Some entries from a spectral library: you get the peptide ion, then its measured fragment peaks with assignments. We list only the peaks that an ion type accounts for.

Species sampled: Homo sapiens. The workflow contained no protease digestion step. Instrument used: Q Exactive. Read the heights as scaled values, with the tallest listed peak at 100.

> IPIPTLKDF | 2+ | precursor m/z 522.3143
166.086; 13 "y1",
183.149; 42 "a2",
211.144; 37 "b2",
294.180; 5 "internal-IPT-H2O",
312.191; 7 "internal-IPT",
324.227; 3 "b3",
409.208; 10 "y3",
440.286; 10 "internal-PTLK",
555.313; 14 "internal-PTLKD",
623.337; 3 "y5",
702.388; 5 "y6-H2O",
720.390; 100 "y6",
833.481; 10 "y7",
930.531; 7 "y8"
Reliability: 98%

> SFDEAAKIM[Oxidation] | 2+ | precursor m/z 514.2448
207.113; 100 "a2",
235.106; 17 "b2",
279.137; 13 "y2",
316.114; 14 "internal-DEA",
350.136; 8 "b3",
384.261; 6 "internal-AAKI",
387.152; 14 "internal-DEAA",
407.232; 10 "y3",
478.271; 21 "y4",
549.303; 21 "y5",
660.328; 6 "y6-H2O",
678.343; 15 "y6",
729.379; 6 "y7-CH4SO",
793.377; 41 "y7"
Reliability: 99%

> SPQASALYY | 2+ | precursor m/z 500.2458
136.076; 100 "Y immonium",
182.081; 39 "y1",
226.119; 12 "internal-PQ",
295.141; 3 "b3-H2O",
297.156; 13 "internal-PQA",
313.150; 3 "b3",
345.144; 13 "y2",
366.177; 6 "b4-H2O",
384.188; 12 "b4",
453.209; 5 "b5-H2O",
455.225; 4 "internal-PQASA",
471.216; 3 "b5",
514.261; 4 "a6",
524.246; 27 "b6-H2O",
542.258; 19 "b6",
568.310; 4 "internal-PQASAL",
627.346; 10 "a7",
637.331; 16 "b7-H2O",
655.341; 17 "b7",
818.404; 1 "b8"
Reliability: 99%

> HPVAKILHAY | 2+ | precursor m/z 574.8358
136.076; 98 "Y immonium",
182.081; 100 "y1",
235.121; 38 "b2",
316.177; 25 "b3-H2O",
380.249; 15 "b7(2+)",
390.176; 23 "y3",
439.770; 40 "b8-H2O(2+)",
448.775; 16 "b8(2+)",
475.291; 24 "b9-H2O(2+)",
484.297; 17 "b9(2+)",
506.302; 31 "y9(2+)",
744.435; 16 "y6",
759.486; 25 "b7",
815.479; 22 "y7",
914.561; 20 "y8",
1011.605; 27 "y9"
Reliability: 99%

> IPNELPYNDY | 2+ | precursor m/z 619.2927
136.076; 95 "Y immonium",
182.081; 58 "y1",
183.149; 17 "a2",
297.109; 21 "y2",
454.229; 96 "b4",
539.318; 52 "a5",
567.314; 71 "b5",
654.242; 17 "y5-NH3",
827.432; 100 "b7"
Reliability: 99%

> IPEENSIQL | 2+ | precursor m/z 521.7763
132.102; 48 "y1",
183.149; 27 "a2",
211.144; 35 "b2",
242.150; 41 "y2-H2O",
243.133; 61 "y2-NH3",
583.274; 16 "b5",
642.311; 21 "a6",
652.297; 84 "b6-H2O",
670.302; 100 "b6",
755.389; 20 "a7",
765.376; 14 "b7-H2O",
766.366; 20 "b7-NH3",
783.384; 19 "b7"
Reliability: 99%